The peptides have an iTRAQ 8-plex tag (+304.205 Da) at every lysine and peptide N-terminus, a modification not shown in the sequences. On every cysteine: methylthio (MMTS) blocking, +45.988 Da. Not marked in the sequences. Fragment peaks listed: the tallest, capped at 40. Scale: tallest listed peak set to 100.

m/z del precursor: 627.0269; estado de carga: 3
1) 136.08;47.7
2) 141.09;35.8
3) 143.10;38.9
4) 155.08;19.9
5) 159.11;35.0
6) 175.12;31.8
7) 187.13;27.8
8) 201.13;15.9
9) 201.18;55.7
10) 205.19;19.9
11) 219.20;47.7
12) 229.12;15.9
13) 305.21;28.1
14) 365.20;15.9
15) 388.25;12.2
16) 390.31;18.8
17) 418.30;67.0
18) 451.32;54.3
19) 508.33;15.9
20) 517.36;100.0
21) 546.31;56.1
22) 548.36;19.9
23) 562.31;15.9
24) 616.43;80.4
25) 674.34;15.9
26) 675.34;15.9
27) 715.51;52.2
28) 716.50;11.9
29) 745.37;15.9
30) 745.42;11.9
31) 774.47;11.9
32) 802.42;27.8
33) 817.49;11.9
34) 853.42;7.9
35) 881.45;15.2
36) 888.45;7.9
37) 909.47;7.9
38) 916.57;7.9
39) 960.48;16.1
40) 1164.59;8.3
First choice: LVVVFGGTGAQGGSVAR (prob. 0.99)
Elemental formula: C76[13C]7H139N24[15N]O24 | Calculated monoisotopic mass: 1878.0630 Da | Precursor error: -2.2 ppm | Share of listed intensity explained: 41% | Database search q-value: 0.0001 | Protein: NmrA-like family domain-containing protein 1 (NMRAL1, Q9HBL8) | Precursor neutral mass: 1878.059 Da
Fragment matches:
1) 136.08;47.7 ?
2) 141.09;35.8 ?
3) 143.10;38.9 ?
4) 155.08;19.9 ?
5) 159.11;35.0 ?
6) 175.12;31.8 y1
7) 187.13;27.8 ?
8) 201.13;15.9 ?
9) 201.18;55.7 ?
10) 205.19;19.9 ?
11) 219.20;47.7 ?
12) 229.12;15.9 ?
13) 305.21;28.1 ?
14) 365.20;15.9 ?
15) 388.25;12.2 ?
16) 390.31;18.8 a1
17) 418.30;67.0 b1
18) 451.32;54.3 ?
19) 508.33;15.9 ?
20) 517.36;100.0 b2
21) 546.31;56.1 y6
22) 548.36;19.9 ?
23) 562.31;15.9 ?
24) 616.43;80.4 b3
25) 674.34;15.9 ?
26) 675.34;15.9 ?
27) 715.51;52.2 b4
28) 716.50;11.9 ?
29) 745.37;15.9 ?
30) 745.42;11.9 ?
31) 774.47;11.9 ?
32) 802.42;27.8 y9
33) 817.49;11.9 ?
34) 853.42;7.9 ?
35) 881.45;15.2 ?
36) 888.45;7.9 ?
37) 909.47;7.9 ?
38) 916.57;7.9 ?
39) 960.48;16.1 y11
40) 1164.59;8.3 y13

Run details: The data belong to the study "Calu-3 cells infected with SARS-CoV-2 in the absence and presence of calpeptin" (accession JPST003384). Sample species: Homo sapiens. Experimental condition: strain: Calu-3; material: cells. The digesting enzyme was trypsin. Spectra from TripleTOF 5600.